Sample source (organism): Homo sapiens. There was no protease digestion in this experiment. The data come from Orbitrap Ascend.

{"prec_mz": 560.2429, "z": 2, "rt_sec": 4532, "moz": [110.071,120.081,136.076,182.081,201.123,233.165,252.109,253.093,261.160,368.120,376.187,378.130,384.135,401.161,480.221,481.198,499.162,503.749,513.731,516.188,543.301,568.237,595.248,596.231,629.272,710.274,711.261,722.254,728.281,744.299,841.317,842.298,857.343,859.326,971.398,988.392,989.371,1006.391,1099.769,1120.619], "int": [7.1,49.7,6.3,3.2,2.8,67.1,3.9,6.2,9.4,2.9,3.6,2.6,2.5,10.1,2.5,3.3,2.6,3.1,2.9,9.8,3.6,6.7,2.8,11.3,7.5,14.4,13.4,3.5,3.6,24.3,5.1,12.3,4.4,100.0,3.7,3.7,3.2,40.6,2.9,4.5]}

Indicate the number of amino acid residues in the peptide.
Number of residues: 9.

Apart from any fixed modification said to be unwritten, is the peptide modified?
Negative.

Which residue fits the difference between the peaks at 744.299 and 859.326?
The gap amounts to 115.027; the matching residue is aspartate (D) at residue mass 115.027.

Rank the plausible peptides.
LFDDIDHNM [confident]

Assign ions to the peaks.
859.326 -> y_7 | 233.165 -> a_2 | 120.081 -> imm. F | 1006.391 -> y_8 | 744.299 -> y_6 | 842.298 -> y_7-NH3 | 401.161 -> y_3 | 516.188 -> y_4 | 261.160 -> b_2 | 629.272 -> y_5 | 110.071 -> imm. H | 253.093 -> internal DH | 841.317 -> y_7-H2O | 252.109 -> internal HN | 988.392 -> y_8-H2O | 376.187 -> b_3 | 989.371 -> y_8-NH3 | 499.162 -> y_4-NH3 | 378.130 -> internal FDD | 384.135 -> y_3-NH3 | 480.221 -> internal IDHN